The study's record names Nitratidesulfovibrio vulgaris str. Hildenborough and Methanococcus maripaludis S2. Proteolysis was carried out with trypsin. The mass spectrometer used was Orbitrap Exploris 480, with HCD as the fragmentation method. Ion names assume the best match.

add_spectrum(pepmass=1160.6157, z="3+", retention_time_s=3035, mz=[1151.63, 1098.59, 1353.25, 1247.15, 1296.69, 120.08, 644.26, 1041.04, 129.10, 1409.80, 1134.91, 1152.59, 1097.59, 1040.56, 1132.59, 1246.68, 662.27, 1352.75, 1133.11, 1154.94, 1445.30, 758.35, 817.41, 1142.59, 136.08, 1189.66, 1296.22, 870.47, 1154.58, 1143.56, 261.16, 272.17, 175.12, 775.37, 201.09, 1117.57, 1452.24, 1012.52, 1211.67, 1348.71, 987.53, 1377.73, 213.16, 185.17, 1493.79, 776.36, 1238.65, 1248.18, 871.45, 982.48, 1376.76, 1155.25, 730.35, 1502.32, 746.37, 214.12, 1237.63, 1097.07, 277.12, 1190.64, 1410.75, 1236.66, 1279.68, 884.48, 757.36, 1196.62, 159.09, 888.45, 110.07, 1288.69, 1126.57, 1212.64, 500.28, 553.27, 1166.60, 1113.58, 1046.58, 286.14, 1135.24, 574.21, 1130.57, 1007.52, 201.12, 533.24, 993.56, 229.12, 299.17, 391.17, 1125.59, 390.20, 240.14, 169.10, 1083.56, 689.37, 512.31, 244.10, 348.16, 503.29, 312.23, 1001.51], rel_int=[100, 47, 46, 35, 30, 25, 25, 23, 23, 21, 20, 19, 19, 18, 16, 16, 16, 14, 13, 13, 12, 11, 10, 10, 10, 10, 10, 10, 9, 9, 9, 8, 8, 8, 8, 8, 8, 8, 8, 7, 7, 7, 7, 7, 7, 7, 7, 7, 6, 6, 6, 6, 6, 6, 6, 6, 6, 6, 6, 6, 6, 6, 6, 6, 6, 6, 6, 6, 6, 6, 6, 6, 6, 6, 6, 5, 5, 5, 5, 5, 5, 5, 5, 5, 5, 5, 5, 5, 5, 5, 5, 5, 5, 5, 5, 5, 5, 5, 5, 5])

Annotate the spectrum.
110.07 = H immonium, 120.08 = F immonium, 129.10 = y1-H2O, 201.09 = b2, 261.16 = y2, 299.17 = NAI internal, 348.16 = b3, 390.20 = y3, 503.29 = y4, 574.21 = b5-NH3, 644.26 = b6-H2O, 662.27 = b6, 746.37 = y6, 757.36 = b7-H2O, 758.35 = b7-NH3, 775.37 = b7, 817.41 = y7, 888.45 = b8, 987.53 = b9, 1012.52 = y19 2+, 1041.04 = y20 2+, 1097.59 = y21 2+, 1098.59 = y10, 1126.57 = b22-NH3 2+, 1133.11 = y22 2+, 1154.58 = precursor-H2O 3+, 1154.94 = precursor-NH3 3+, 1189.66 = y23 2+, 1211.67 = y11, 1238.65 = y24-NH3 2+, 1247.15 = y24 2+, 1296.69 = y25 2+, 1348.71 = y12, 1353.25 = y26 2+, 1409.80 = y27 2+, 1445.30 = y28 2+, 1493.79 = y29-NH3 2+, 1502.32 = y29 2+

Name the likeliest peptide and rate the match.
EAFENAILVDLALGGSTN[+0.9840]TTLHIPAIANEIENK [highly likely]

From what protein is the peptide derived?
Dihydroxy-acid dehydratase (ilvD, Q6M0F3, Methanococcus maripaludis), residues 252 to 284.

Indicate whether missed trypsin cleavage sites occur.
None.

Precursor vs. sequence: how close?
Error +12.1 ppm vs. calculated m/z 1160.6017.